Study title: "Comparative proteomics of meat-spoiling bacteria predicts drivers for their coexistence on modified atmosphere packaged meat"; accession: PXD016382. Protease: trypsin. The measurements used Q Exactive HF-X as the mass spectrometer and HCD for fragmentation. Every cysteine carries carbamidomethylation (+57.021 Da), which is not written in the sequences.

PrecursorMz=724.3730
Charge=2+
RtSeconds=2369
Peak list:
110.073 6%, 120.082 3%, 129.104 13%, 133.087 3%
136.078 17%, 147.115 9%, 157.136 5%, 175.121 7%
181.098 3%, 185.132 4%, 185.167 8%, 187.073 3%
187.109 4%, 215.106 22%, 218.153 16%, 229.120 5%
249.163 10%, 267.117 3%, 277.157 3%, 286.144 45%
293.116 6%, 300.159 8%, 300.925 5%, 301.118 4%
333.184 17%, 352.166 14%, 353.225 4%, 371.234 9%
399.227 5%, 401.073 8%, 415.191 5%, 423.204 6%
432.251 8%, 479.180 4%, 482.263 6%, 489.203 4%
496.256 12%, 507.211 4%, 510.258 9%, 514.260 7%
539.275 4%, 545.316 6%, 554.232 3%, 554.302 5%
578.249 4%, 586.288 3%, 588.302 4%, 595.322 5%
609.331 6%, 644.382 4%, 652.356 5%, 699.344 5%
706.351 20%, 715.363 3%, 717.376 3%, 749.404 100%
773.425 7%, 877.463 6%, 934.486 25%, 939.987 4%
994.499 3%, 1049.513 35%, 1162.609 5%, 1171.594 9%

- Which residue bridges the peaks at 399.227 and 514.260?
  Peak-to-peak difference 115.033; matches aspartate (D), residue mass 115.027.

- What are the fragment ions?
  - y1+, 175.12
- y4+, 496.26
- y5+, 595.32
- y6+, 652.36
- y7+, 749.40
- y8+, 877.46
- y9+, 934.49
- y10+, 1049.51
- y11+, 1162.61
- b2+, 215.11
- b3+, 286.14
- b4+, 399.23
- b5+, 514.26
- b7+, 699.34
- a2+, 187.11
- a4+, 371.23
- p-H2O++, 715.36
- int(AL-CO), 157.14
- int(AL), 185.13
- int(DA), 187.07
- int(LD), 229.12
- int(DAL), 300.16
- int(DGQ), 301.12
- int(DALD), 415.19
- Imm-Y, 136.08

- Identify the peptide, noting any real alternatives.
  VDALDGQPGVYSAR (0.99)

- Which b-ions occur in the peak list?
  b2, b3, b4, b5 and b7.

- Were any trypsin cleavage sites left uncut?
  No, none.

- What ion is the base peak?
  Identity of m/z 749.404: y7+ - the last 7 residues (PGVYSAR), charge 1+.

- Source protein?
  Multifunctional fusion protein (rph, A0AAW9JSX9, Carnobacterium maltaromaticum), residues 326 to 339.